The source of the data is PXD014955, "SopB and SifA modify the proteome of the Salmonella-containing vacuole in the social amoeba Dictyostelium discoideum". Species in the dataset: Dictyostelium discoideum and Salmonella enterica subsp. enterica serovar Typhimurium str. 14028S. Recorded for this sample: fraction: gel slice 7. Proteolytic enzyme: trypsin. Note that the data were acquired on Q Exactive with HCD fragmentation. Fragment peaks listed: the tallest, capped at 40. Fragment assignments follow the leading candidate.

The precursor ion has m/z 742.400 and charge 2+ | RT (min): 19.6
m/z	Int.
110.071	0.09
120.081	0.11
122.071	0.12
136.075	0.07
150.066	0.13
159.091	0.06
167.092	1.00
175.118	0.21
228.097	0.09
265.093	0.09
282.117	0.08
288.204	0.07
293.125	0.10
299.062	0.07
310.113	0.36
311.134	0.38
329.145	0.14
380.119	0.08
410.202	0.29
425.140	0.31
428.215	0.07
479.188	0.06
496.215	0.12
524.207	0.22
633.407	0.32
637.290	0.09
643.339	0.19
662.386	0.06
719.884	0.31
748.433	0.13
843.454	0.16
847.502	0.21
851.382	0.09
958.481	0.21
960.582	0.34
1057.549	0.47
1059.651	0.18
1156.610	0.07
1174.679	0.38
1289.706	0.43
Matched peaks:
mz,ion
110.071,Imm-H
120.081,Imm-F
167.092,a1
175.118,y1
282.117,a2
288.204,y2
310.113,b2
425.140,b3
496.215,a4
524.207,b4
633.407,y5
637.290,b5
748.433,y6
847.502,y7
851.382,b7
960.582,y8
1059.651,y9
1174.679,y10
1289.706,y11
Putative IDs:
  [+57.0215]-HDDVLVDFVVIR, probability 45%
  H[+57.0215]DDVLVDFVVIR, probability 45%
The doubt is over which residue is modified.
Organism: Dictyostelium discoideum